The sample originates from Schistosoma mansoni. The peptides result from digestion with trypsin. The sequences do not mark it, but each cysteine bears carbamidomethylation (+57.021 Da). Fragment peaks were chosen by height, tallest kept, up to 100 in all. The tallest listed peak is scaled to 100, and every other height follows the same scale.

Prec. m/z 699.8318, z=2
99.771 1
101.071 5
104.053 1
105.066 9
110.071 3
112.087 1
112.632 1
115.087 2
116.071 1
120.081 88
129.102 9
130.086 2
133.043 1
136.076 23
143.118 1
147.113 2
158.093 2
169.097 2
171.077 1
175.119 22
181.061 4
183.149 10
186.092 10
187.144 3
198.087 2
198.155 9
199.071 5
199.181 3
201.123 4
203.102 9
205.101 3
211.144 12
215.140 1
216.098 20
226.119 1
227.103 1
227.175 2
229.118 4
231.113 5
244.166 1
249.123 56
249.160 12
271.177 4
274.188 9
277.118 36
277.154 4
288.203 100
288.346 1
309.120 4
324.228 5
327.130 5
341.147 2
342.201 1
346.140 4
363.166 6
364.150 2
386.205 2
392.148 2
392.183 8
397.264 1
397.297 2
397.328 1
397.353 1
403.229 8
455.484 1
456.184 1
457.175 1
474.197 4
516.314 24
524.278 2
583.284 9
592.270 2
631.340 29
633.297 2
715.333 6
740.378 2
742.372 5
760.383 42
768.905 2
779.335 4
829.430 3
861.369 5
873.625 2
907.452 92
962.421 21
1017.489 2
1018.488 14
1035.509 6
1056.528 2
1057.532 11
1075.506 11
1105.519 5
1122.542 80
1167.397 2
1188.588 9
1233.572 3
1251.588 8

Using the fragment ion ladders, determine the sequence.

At charge 2+, a precursor m/z of 699.8318 gives a neutral mass of 1397.649 Da.

y ladder, read from the C-terminal end, beginning with water plus a proton (19.018):
y1 175.119: +156.101 = R
y2 288.203: +113.084 = L/I
y3 403.229: +115.026 = D
y4 516.314: +113.085 = L/I
y5 631.340: +115.026 = D
y6 760.383: +129.043 = E
y7 907.452: +147.069 = F
y8 1035.509: +128.057 = Q
y9 1122.542: +87.033 = S
y10 1251.588: +129.046 = E
The gap from the last y ion to the whole peptide (MH+) is 147.07, which corresponds to F

b series | from N-terminus | start H+ (1.007):
b2 277.118: +276.111 = a gap consistent with E + F
b3 364.150: +87.032 = S

The assignment is FESQFEDLDIR, and calculation gives its mass as 1397.646 Da. The masses do not tell L from I, so that choice is not read from the ladders.

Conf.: 99%
Ion assignments: immonium Q 101.071 | immonium R-17 112.087 | immonium F 120.081 | y1-17 158.093 | y1 175.119 | int(SQ-18) 198.087 | int(DL-28) 201.123 | int(SQ) 216.098 | int(DL) 229.118 | a2 249.123 | y2-17 271.177 | b2 277.118 | y2 288.203 | int(LDI) 342.201 | b3-18 346.140 | int(SQF) 363.166 | b3 364.150 | y3-17 386.205 | int(FED) 392.148 | y3 403.229 | b4-18 474.197 | y4 516.314 | y5 631.340 | y6-18 742.372 | y6 760.383 | y7 907.452 | y8-17 1018.488 | y8 1035.509 | y9-17 1105.519 | y9 1122.542 | y10-18 1233.572 | y10 1251.588